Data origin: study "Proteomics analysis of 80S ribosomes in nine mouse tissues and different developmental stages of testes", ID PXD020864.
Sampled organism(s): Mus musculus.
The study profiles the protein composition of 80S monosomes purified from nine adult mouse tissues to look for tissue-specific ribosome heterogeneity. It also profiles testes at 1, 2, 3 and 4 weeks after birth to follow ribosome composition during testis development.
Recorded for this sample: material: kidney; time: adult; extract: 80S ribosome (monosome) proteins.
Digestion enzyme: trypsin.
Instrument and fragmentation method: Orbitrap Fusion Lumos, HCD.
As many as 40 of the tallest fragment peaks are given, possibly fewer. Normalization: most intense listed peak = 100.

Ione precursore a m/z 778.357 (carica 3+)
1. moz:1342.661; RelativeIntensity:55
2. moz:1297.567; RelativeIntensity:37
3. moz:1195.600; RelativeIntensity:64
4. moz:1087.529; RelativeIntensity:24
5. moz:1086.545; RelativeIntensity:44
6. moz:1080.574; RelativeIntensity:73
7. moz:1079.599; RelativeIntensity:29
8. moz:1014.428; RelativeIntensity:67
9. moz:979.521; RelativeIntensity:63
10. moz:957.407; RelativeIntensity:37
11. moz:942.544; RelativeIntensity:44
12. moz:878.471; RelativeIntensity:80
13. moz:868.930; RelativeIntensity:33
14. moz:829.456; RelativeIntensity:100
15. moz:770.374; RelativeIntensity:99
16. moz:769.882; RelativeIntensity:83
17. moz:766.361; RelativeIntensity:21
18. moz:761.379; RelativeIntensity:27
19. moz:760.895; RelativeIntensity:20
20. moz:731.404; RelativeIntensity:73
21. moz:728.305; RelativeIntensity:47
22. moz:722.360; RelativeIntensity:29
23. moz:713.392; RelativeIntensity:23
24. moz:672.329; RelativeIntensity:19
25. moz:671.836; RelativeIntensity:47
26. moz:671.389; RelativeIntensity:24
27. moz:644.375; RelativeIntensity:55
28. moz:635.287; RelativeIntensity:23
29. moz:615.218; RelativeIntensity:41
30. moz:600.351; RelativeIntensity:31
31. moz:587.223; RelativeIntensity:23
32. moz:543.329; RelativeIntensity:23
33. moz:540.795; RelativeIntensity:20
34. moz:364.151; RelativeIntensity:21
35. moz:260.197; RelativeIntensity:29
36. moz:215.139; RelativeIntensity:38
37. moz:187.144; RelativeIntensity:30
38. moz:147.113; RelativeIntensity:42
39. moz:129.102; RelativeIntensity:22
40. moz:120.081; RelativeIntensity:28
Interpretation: AHIM[Oxidation]PAEFSSC[Carbamidomethyl]PLNSDEAVNK
Estimated confidence: toss-up
Observed mass: 2332.049 Da
Marked peaks:
imm(F) 120.08
y1-H2O 129.10
y1 147.11
b7 766.36
y10 1086.55
Likely co-fragmented peptide: LTFDTTFSPNTGKK, charge 2, m/z 778.90; its peaks: b2 215.14, y6 644.38, y7 731.40, y8 878.47, y9 979.52, y10 1080.57, y11 1195.60, y12 1342.66